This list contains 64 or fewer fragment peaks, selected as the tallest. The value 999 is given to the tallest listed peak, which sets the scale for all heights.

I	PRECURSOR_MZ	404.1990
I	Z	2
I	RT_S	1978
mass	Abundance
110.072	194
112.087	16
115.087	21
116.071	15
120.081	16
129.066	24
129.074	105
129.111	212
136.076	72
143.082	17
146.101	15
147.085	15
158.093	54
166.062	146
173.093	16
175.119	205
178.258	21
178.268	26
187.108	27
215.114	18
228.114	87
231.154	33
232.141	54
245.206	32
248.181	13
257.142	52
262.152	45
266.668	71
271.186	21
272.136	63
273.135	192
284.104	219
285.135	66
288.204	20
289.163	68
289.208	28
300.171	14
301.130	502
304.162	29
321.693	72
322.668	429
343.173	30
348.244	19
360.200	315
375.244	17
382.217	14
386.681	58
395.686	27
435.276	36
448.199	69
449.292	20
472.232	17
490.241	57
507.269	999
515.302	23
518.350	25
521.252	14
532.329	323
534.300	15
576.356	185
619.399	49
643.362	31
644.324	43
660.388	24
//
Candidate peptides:
1. YHFAGGR (confidence 99%)
Elemental formula: C37H50N12O9
Explained intensity: 62%
Bond coverage: 6 of 6
From protein: Aminotransferase (aspB1, Q2KCQ0)
Location: 209-215
Measured neutral mass: 806.383 Da
Residues whose order the peaks leave open: none
Matched peaks: {"y5": 507.269, "b2": 301.130, "y6++": 322.668, "y4": 360.200, "y1": 175.119, "imm(H)": 110.072, "a2": 273.135, "imm(Y)": 136.076, "b3": 448.199, "y3": 289.163, "internal HF": 285.135, "y3-NH3": 272.136, "y5-NH3": 490.241, "y1-NH3": 158.093, "y2": 232.141, "internal HF-CO": 257.142, "y6": 644.324, "y4-NH3": 343.173, "parent-NH3++": 395.686, "internal AG": 129.066, "y2-NH3": 215.114, "imm(F)": 120.081, "imm(R-NH3)": 112.087}

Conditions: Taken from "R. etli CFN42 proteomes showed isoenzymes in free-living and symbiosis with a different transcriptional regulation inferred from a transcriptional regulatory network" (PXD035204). Taxon: Rhizobium etli CFN 42. Experimental condition: strain: CFN42; material: free-living cells; setting: free-living culture; time: 6 h growth; medium: minimal medium with ammonium chloride and succinate. Protease for the digest: trypsin. Instrument: LTQ (fragmentation by HCD).